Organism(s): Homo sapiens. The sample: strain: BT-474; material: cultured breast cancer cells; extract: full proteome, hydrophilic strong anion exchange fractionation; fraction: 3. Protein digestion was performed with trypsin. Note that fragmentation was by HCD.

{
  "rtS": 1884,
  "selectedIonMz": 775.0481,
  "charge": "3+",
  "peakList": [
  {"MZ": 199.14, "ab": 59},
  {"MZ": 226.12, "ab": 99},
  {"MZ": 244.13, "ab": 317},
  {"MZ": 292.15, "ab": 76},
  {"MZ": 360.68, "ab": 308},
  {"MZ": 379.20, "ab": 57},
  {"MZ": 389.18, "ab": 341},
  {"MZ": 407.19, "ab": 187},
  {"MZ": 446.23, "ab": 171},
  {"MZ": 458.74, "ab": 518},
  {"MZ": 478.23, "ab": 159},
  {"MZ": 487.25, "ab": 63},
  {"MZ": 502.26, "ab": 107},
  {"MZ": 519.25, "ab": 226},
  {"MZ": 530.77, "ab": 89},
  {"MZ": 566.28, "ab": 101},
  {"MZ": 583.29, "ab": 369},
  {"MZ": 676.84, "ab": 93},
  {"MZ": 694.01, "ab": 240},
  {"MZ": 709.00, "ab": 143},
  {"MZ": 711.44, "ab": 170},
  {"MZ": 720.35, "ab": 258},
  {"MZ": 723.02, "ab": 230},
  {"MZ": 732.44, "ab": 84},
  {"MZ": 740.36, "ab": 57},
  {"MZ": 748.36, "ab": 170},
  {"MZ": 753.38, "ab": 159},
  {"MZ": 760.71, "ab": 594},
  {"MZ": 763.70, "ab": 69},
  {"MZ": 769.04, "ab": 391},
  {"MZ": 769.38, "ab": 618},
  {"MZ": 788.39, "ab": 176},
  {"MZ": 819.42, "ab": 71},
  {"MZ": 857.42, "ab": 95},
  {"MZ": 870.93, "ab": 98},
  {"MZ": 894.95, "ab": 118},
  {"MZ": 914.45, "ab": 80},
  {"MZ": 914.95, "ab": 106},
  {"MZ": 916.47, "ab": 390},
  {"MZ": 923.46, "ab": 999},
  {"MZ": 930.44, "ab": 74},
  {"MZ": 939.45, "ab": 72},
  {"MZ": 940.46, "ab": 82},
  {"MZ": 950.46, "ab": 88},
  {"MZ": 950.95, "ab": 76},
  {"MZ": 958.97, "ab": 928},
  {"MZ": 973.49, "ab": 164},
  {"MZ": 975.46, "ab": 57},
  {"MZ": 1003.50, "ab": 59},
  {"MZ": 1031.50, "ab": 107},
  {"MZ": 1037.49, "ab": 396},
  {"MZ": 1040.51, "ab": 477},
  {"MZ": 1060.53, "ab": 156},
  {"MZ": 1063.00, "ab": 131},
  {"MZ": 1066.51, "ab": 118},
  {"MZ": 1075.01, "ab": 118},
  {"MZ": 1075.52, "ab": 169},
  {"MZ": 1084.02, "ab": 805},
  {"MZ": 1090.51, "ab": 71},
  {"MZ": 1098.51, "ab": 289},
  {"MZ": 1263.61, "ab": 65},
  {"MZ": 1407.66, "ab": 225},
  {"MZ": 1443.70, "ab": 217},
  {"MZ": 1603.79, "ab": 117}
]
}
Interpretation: (+43.01)-LSYAGGRPPSYAGSPVHHAAER
Certainty: 99%
Molecular formula: C101H151N33O31; Intensity explained: 77%; Protein match: SRC kinase signaling inhibitor 1 (SRCIN1, Q9C0H9); Location: 330-351; Protein's organism: Homo sapiens; Residues the ladder does not order: G6-R7, P8-Y11, A19-E21
What each peak is: 226.12 = b2-H2O; 244.13 = b2; 292.15 = y5 2+; 360.68 = y6 2+; 379.20 = a3; 389.18 = b3-H2O; 407.19 = b3; 446.23 = y4; 458.74 = y8 2+; 478.23 = b4; 502.26 = y9 2+; 530.77 = y10 2+; 566.28 = y11 2+; 583.29 = y5; 694.01 = y20 3+; 720.35 = y6; 723.02 = y21 3+; 748.36 = b7; 769.04 = p-H2O 3+; 769.38 = p-NH3 3+; 788.39 = y15 2+; 819.42 = y7; 857.42 = y16-H2O 2+; 870.93 = b17 2+; 894.95 = y17 2+; 914.45 = y18-H2O 2+; 914.95 = y18-NH3 2+; 916.47 = y8; 923.46 = y18 2+; 930.44 = b18-H2O 2+; 939.45 = b18 2+; 950.46 = y19-NH3 2+; 958.97 = y19 2+; 1003.50 = y9; 1031.50 = y20-H2O 2+; 1040.51 = y20 2+; 1060.53 = y10; 1066.51 = b21-NH3 2+; 1075.01 = b21 2+; 1075.52 = y21-NH3 2+; 1084.02 = y21 2+; 1263.61 = b12; 1407.66 = b14; 1603.79 = b16